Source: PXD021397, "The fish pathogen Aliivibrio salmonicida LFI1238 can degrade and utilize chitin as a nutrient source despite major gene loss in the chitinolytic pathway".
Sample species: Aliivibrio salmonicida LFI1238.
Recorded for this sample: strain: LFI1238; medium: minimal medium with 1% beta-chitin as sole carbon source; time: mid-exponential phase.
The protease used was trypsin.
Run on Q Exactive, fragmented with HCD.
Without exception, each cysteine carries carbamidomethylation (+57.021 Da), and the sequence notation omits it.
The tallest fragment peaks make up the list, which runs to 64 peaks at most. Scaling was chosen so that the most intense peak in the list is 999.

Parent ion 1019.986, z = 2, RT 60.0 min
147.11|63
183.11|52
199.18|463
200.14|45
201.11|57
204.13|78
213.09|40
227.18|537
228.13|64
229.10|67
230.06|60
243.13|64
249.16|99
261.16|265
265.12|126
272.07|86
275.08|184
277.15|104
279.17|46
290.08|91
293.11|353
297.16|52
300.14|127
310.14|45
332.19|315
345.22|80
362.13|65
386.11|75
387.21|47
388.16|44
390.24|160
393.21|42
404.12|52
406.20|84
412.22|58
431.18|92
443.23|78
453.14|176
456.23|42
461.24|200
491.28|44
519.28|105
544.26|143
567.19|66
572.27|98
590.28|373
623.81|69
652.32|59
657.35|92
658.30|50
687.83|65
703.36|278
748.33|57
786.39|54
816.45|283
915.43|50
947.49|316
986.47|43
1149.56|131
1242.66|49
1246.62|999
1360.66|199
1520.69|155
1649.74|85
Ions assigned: y1 +K at 147.11, y2 +G at 204.13, y3 +G at 261.16, y4 +A at 332.19, y5 +E at 461.24, y6 +E at 590.28, y7 +I at 703.36, y8 +L at 816.45, y9 +M at 947.49, y11 +MA at 1149.56, y12 +P at 1246.62, y12^2 at 623.81, y13 +N at 1360.66, y14 +C at 1520.69, y15 +E at 1649.74, b2 +LL at 227.18, b3 +Y at 390.24, b4 +E at 519.28, y5-H2O at 443.23, y6-H2O at 572.27, a2 at 199.18, a4 at 491.28, int. PM-CO at 201.11, int. PM at 229.10, int. IE at 243.13, int. LY-CO at 249.16, int. YE-CO at 265.12, int. EC-H2O at 272.07, int. CN at 275.08, int. LY at 277.15, int. EC at 290.08, int. YE at 293.11, int. PMA at 300.14, int. ECN-H2O at 386.11, int. ECN at 404.12, int. LYE at 406.20, int. PMAM at 431.18, int. YEC at 453.14, int. PMAML at 544.26, int. YECN at 567.19, int. PMAMLI at 657.35
Putative peptide: LLYECNPMAMLIEEAGGK
Conf.: confident
PTMs: only the fixed ones | Formula: C88H143N21O28S3 | Calculated monoisotopic mass: 2037.9574 Da | Matched intensity: 86% | Protein: Fructose-1,6-bisphosphatase class 1 (fbp, B6EPV3) | Position in protein: 277-294 | Neutral mass: 2037.957 Da | Residues the ladder does not order: M8-A9